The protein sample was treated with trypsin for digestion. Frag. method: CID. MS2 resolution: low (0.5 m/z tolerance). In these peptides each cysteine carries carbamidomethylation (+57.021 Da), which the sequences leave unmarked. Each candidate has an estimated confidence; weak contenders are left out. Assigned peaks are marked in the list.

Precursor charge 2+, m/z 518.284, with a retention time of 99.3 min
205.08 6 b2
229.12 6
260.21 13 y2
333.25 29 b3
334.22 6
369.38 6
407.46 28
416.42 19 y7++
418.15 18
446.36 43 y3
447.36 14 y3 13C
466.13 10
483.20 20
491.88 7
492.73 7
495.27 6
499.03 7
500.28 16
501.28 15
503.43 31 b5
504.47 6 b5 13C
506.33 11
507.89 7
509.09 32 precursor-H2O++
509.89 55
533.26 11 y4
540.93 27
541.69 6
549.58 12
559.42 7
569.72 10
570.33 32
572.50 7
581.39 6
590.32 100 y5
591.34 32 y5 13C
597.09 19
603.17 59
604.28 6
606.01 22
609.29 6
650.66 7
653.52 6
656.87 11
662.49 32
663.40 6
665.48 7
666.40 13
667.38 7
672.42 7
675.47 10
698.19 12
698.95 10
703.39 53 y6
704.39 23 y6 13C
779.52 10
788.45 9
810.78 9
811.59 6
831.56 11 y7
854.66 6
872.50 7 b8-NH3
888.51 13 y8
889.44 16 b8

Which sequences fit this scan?
#1 FGQLGSWLK - 99%

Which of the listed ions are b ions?
b2, b3, b5 and b8.